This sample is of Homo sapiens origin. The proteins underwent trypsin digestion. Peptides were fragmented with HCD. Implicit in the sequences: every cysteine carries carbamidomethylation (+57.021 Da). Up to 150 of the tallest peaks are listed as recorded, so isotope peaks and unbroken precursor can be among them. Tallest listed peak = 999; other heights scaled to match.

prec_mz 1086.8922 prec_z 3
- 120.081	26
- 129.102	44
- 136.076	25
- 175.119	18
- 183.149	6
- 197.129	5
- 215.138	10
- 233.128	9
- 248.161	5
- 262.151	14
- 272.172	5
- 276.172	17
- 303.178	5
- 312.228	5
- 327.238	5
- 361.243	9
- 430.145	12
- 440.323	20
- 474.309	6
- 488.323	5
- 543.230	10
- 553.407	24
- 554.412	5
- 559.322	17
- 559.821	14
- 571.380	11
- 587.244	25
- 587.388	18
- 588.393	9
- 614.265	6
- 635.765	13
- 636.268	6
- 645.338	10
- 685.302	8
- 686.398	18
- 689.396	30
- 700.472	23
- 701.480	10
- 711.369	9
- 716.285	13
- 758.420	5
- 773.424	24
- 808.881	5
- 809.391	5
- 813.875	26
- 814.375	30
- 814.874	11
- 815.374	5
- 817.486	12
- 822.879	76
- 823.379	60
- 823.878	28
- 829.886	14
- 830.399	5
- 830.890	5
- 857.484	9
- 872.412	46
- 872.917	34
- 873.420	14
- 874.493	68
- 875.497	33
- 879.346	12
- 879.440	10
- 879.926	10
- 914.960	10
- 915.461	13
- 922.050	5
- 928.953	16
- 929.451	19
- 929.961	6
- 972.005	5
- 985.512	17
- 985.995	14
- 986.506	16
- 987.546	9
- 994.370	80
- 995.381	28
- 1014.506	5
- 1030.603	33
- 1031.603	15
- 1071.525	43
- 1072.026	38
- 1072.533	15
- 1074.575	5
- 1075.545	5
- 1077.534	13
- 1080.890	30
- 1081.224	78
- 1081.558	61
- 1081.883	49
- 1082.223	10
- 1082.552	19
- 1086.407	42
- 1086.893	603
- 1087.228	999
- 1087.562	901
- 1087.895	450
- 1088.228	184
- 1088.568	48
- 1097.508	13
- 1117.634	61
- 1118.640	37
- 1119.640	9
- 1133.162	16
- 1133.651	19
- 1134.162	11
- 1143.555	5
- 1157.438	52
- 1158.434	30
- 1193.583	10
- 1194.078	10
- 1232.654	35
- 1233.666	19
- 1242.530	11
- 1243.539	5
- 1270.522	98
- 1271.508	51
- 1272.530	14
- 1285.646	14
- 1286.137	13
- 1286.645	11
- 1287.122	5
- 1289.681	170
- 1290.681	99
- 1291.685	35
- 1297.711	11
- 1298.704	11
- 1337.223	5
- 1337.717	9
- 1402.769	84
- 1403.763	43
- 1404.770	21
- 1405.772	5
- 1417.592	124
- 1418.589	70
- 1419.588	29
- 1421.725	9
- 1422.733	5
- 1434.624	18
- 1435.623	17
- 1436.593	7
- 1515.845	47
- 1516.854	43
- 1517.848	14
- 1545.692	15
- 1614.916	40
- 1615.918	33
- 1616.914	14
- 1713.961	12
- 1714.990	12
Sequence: (+42.01)-GTRDDEYDYLFKVVLIGDSGVGKSNLLSR (secure, 99%)
Mods: acetylation on the N-terminus
Elemental formula: C144H228N38O48
Calculated monoisotopic mass: 3257.6568 Da
Precursor mass error: -0.6 ppm
Matched intensity: 84%
Cleavages seen: 22 of 28
Precursor neutral mass: 3257.655 Da
Residues the ladder does not order: G1-D5, S24-N25
Assignments: Imm-F 120.081, Imm-Y 136.076, y1 175.119, y2 262.151, internal-FK 276.172, internal-VVL 312.228, internal-KVV 327.238, internal-KVVL 440.323, internal-FKVV 474.309, y4 488.323, y11^2+ 559.322, y11^2+ iso1 559.821, b5 587.244, b10^2+ 635.765, b10^2+ iso1 636.268, y13^2+ 645.338, y6 689.396, b6 716.285, y15^2+ 758.420, b13-18^2+ 813.875, b13-17^2+ 814.375, b13-17^2+ iso1 814.874, b13-17^2+ iso2 815.374, y7 817.486, b13^2+ 822.879, b13^2+ iso1 823.379, b13^2+ iso2 823.878, y17^2+ 857.484, b14^2+ 872.412, b14^2+ iso1 872.917, b14^2+ iso2 873.420, y8 874.493, y8 iso1 875.497, b7 879.346, b15^2+ 928.953, b15^2+ iso1 929.451, b15^2+ iso2 929.961, b16^2+ 985.512, b8 994.370, b8 iso1 995.381, y10 1030.603, y10 iso1 1031.603, b18^2+ 1071.525, b18^2+ iso1 1072.026, b18^2+ iso2 1072.533, precursor-18^3+ 1080.890, precursor-17^3+ 1081.224, precursor-17^3+ iso1 1081.558, precursor^3+ 1086.893, precursor^3+ iso1 1087.228, precursor^3+ iso2 1087.562, precursor^3+ iso3 1087.895, y11 1117.634, y11 iso1 1118.640, y11 iso2 1119.640, y21^2+ 1133.162, b20^2+ 1143.555, b9 1157.438, b9 iso1 1158.434, y12 1232.654, y12 iso1 1233.666, a10 1242.530, a10 iso1 1243.539, b10 1270.522, b23^2+ 1285.646, b23^2+ iso1 1286.137, b23^2+ iso2 1286.645, y13 1289.681, y13 iso1 1290.681, y13 iso2 1291.685, y14 1402.769, y14 iso1 1403.763, y14 iso2 1404.770, y14 iso3 1405.772, b11 1417.592, b11 iso1 1418.589, b11 iso2 1419.588, y15 1515.845, y15 iso1 1516.854, y15 iso2 1517.848, b12 1545.692, y16 1614.916, y16 iso1 1615.918, y16 iso2 1616.914, y17 1713.961